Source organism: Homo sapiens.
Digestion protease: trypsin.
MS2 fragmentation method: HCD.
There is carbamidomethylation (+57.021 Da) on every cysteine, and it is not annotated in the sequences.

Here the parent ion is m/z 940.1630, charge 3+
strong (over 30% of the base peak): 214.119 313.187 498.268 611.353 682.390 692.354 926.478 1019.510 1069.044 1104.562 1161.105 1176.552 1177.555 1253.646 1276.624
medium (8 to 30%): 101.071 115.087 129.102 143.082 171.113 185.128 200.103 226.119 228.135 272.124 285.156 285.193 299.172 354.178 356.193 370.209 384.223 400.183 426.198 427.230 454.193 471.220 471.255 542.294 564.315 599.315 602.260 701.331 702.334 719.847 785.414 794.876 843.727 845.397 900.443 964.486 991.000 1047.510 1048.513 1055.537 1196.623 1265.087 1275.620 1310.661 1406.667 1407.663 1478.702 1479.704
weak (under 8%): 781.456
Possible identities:
1) [+43.0058]-VAVNALAVGEPGTASKPASPIGGPTQEEK (confidence 90%)
Modified residues: carbamylation on the N-terminus
Chemical formula: C121H200N34O43
Mass error: +5.8 ppm
Matched intensity: 61%
Bonds covered: 13 of 28
Source protein: E1A-binding protein p400 (EP400, Q96L91)
Species: Homo sapiens
Stretches of unproven order: P11-K16, P17-S19, P20-I21, G22-K29
Annotation:
101.071,imm(Q)
115.087,a1+
129.102,y1-H2O+
143.082,b1+
171.113,int AV
185.128,int AL
214.119,b2+
228.135,int AVG
285.156,int AVN
285.193,a3+
299.172,int NAL
313.187,b3+
356.193,int AVNA
370.209,int NALA
384.223,int ASKP
427.230,b4+
498.268,b5+
542.294,int PGTASK
611.353,b6+
682.390,b7+
781.456,b8+
845.397,y8+
926.478,y19++
991.000,y20++
1019.510,y21++
1055.537,y10+
1069.044,y22++
1104.562,y23++
1161.105,y24++
1196.623,y25++
1253.646,y26++
1310.661,y13+